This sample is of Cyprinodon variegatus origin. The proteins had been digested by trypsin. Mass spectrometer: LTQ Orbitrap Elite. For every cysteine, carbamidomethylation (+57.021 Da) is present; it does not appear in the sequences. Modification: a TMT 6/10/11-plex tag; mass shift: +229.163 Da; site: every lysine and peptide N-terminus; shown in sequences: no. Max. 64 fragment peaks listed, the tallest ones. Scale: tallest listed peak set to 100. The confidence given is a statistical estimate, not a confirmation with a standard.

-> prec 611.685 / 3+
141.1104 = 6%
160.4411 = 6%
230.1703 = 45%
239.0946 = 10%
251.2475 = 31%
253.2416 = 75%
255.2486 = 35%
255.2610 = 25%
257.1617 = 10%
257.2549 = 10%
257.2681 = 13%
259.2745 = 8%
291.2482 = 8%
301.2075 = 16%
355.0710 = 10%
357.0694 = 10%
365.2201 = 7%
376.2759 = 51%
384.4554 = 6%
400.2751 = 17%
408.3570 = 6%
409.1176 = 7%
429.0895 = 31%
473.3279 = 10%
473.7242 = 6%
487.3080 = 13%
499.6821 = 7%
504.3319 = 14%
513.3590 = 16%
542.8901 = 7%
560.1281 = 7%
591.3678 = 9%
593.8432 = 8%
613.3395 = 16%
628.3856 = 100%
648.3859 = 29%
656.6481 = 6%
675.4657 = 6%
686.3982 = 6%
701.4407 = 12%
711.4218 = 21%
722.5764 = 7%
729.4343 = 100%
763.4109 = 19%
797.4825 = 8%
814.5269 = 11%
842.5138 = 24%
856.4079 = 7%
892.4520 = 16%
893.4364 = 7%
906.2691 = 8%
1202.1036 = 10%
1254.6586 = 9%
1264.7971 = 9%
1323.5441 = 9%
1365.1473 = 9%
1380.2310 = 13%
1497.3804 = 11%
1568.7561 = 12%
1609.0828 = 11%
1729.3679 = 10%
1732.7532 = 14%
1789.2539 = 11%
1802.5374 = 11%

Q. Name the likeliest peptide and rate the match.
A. AVLDTIVEDGSQK
Estimated confidence: very strong, 99%

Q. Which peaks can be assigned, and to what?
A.
230.17  intact tag
301.21  b1
376.28  y1
400.28  b2
487.31  y2-NH3
504.33  y2
513.36  b3
591.37  y3
628.39  b4
648.39  y4
701.44  a5
711.42  b5-H2O
729.43  b5
763.41  y5
814.53  a6
842.51  b6
892.45  y6

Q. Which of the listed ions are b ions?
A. b1, b2, b3, b4, b5 and b6.